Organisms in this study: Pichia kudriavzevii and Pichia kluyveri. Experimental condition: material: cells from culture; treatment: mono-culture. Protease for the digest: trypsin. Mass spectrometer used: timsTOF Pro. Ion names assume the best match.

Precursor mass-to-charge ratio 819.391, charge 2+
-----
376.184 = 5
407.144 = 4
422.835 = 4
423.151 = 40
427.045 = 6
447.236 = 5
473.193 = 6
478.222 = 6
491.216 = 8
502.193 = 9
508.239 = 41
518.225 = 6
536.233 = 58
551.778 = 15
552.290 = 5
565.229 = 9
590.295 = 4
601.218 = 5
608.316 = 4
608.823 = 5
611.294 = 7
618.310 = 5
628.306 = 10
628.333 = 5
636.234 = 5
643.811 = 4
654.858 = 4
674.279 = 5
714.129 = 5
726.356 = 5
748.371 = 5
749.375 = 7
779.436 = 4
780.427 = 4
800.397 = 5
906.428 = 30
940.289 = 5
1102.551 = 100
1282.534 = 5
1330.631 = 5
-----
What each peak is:
y3 +WNK: 447.236
y8: 906.428
y10 +PV: 1102.551
y10^2: 551.778
y11^2 +I: 608.316
b4: 423.151
b5 +I: 536.233
b5-H2O: 518.225
a5: 508.239
y11^2 iso1: 608.823
Match: SYGDIPVGTVDSWNK (fairly high)
Calculated monoisotopic mass: 1636.7733 Da; Share of listed intensity explained: 64%; Backbone bonds with an ion: 4 of 14; From protein: glucan 1,3-beta-glucosidase (DAPK24_019460, A0AAV5R418); Position in protein: 155-169